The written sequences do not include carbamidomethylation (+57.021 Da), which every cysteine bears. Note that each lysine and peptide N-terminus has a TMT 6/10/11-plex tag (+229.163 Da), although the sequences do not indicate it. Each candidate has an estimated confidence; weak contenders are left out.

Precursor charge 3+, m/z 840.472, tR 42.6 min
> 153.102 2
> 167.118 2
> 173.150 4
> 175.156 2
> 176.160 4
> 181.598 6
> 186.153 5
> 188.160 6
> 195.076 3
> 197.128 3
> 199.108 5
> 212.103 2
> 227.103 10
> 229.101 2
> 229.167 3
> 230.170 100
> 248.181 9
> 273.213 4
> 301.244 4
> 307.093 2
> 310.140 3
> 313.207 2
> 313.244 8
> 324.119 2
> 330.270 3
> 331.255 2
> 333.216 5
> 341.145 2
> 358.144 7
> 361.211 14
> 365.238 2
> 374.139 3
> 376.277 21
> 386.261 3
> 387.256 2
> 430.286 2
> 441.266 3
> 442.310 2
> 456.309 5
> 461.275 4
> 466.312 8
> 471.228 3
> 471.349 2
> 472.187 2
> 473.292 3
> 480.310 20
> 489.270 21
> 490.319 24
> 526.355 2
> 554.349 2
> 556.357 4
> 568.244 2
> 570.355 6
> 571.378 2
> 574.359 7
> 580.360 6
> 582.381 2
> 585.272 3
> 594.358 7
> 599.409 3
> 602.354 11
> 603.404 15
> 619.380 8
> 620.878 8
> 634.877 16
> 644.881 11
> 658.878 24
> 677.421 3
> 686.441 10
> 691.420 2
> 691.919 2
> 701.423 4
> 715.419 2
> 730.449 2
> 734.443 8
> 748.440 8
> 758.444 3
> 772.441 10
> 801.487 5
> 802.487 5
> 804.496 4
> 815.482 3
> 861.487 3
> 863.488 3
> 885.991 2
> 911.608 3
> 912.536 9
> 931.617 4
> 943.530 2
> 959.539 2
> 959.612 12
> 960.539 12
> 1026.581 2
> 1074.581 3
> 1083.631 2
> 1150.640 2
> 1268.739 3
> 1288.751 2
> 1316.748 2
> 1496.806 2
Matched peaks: y1 at 376.277 | y2 at 490.319 | y3 at 603.404 | y4 at 734.443 | y5 at 863.488 | y6 at 960.539 | y7 at 1074.581 | y12(2+) at 959.539 | b1 at 361.211 | b2 at 489.270 | b3 at 602.354 | b4 at 959.612 | b4(2+) at 480.310 | y2-NH3 at 473.292 | y11-CH4SO at 1496.806 | b7-CH4SO at 1268.739 | a1 at 333.216 | a2 at 461.275 | a3 at 574.359 | a4 at 931.617 | internal NPE at 341.145 | internal PEM at 358.144 | internal PM[Oxidation]E at 374.139 | internal PEML at 471.228 | internal NPEM at 472.187 | internal PEMLN at 585.272 | internal QLK at 599.409 | intact tag at 230.170
Putative IDs:
  MQLKPM[Oxidation]EINPEMLNK: 80%
  MQLKPMEINPEM[Oxidation]LNK: 15%
Observed mass: 2518.394 Da

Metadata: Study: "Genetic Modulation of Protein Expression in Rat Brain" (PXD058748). The sample material stems from Rattus norvegicus. Sample conditions: material: whole brain. For digestion, trypsin was used. Recorded with HCD fragmentation (instrument: Orbitrap Fusion).